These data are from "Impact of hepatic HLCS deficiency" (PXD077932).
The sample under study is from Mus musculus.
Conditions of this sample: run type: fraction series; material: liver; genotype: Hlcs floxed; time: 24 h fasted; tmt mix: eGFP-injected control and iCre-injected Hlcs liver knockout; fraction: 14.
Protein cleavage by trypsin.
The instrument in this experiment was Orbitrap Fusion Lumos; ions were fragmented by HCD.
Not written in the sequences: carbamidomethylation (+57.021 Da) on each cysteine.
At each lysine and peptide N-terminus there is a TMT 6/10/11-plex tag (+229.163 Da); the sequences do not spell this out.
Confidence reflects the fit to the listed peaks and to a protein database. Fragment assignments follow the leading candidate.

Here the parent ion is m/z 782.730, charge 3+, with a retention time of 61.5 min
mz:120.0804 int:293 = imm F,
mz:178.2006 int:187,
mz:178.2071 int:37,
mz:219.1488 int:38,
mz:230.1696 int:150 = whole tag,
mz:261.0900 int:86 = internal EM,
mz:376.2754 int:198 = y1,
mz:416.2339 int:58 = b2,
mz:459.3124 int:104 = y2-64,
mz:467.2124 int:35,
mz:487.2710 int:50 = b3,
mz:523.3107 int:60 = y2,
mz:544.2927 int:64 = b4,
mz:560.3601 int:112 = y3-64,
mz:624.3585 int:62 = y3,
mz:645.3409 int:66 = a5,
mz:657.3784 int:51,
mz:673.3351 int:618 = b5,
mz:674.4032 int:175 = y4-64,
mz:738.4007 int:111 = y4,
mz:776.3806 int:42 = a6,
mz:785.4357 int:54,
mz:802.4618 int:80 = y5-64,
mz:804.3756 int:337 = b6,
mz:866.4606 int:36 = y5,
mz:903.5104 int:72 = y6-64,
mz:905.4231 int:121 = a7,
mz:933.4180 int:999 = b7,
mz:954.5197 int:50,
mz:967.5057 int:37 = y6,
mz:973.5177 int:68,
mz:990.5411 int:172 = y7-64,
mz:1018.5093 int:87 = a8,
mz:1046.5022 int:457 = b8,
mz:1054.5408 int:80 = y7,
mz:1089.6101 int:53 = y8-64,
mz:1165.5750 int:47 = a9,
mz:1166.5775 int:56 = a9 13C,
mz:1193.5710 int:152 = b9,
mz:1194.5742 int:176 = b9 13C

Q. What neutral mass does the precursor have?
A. The neutral mass is 2345.168 Da, from (m/z − 1.00728) × 3.

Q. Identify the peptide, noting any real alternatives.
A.
1. GEAGEMELFVSTQNTM[Oxidation]K, probability 99%

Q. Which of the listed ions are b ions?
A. b2, b3, b4, b5, b6, b7, b8 and b9.

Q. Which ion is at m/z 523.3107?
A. m/z 523.3107: y2, the last 2 residues (MK), charge 1+.

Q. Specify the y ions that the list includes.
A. y1, y2, y3, y4, y5, y6 and y7.